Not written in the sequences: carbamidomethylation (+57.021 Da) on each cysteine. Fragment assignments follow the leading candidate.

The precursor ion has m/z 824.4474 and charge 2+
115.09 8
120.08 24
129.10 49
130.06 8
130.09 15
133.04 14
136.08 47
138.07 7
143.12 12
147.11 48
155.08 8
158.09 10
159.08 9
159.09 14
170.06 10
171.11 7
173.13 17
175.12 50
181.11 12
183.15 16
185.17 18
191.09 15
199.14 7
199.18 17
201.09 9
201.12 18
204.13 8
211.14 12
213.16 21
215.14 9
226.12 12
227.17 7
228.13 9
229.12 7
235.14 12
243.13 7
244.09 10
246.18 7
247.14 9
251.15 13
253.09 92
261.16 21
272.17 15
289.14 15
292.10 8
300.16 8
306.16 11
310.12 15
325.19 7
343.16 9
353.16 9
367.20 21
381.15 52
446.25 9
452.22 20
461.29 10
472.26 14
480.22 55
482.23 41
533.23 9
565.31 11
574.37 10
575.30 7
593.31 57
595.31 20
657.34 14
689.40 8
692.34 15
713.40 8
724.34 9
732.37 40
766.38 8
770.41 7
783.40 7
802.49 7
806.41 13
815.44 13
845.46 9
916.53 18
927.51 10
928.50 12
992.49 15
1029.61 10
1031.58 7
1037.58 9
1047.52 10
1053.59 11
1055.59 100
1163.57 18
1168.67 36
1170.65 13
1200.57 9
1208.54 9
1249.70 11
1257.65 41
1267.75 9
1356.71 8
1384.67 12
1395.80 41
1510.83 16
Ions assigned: 147.11 (y1), 367.20 (y3), 482.23 (y4), 595.31 (y5), 732.37 (y6), 845.46 (y7), 1055.59 (y9), 1168.67 (y10), 1267.75 (y11), 1395.80 (y13), 1510.83 (y14), 253.09 (b2), 310.12 (b3), 381.15 (b4), 480.22 (b5), 593.31 (b6), 916.53 (b9), 1053.59 (b10), 129.10 (y1-H2O), 130.09 (y1-NH3), 292.10 (b3-H2O), 575.30 (b6-H2O), 353.16 (a4), 452.22 (a5), 565.31 (a6), 815.44 (p-H2O++), 143.12 (int. AV-CO), 171.11 (int. AV), 183.15 (int. LP-CO), 185.17 (int. VL-CO), 199.18 (int. LL-CO), 201.12 (int. LN[Deamidated]-CO), 211.14 (int. LP), 213.16 (int. VL), 227.17 (int. LL), 228.13 (int. GAV), 229.12 (int. LN[Deamidated]), 244.09 (int. DGA), 251.15 (int. LH), 343.16 (int. DGAV), 461.29 (int. PLLH), 574.37 (int. PLLHL), 689.40 (int. PLLHLN[Deamidated]), 136.08 (imm Y)
Candidate: HDGAVLPLLHLN[Deamidated]GYK (very high)
Modifications: deamidation on N12
Chemical formula: C76H118N20O21
Precursor mass error: +1.3 ppm
Matched intensity: 61%
From protein: Probable phosphoketolase (xfp, A0ABY3YVD1)
Residues: 194-208

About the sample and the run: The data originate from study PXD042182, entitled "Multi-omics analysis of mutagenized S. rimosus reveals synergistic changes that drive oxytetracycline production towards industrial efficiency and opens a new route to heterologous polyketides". Sample source (organism): Streptomyces rimosus subsp. rimosus. Recorded for this sample: material: cells. Enzyme used for proteolysis: trypsin. Data were collected on Q Exactive HF. Fragments with a clear isotope pattern were recalculated as singly charged ions.